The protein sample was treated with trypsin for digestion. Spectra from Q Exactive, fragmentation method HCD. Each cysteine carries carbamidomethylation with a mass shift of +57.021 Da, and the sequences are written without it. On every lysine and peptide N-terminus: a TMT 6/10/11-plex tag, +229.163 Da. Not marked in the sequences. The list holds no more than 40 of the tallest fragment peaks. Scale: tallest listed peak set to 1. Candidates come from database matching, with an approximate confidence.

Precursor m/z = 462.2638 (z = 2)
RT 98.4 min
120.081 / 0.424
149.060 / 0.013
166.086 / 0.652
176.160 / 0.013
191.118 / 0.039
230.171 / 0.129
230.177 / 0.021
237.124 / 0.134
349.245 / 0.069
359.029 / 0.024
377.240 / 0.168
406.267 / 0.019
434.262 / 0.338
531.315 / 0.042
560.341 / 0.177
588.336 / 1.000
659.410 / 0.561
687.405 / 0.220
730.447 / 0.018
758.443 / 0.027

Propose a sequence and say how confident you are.
* FGPGVAF, probability 99%

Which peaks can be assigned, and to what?
120.081 (imm F), 166.086 (y_1), 230.171 (tag ion), 237.124 (y_2), 349.245 (a_1), 377.240 (b_1), 406.267 (a_2), 434.262 (b_2), 531.315 (b_3), 560.341 (a_4), 588.336 (b_4), 659.410 (a_5), 687.405 (b_5), 730.447 (a_6), 758.443 (b_6)

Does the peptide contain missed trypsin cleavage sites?
Missed sites: 0.

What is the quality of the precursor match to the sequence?
m/z (calc) = 462.2630; error = +1.6 ppm.

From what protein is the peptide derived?
Keratin, type I cytoskeletal 19 (KRT19, P08727), residues 25 to 31.

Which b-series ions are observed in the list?
b1, b2, b3, b4, b5 and b6.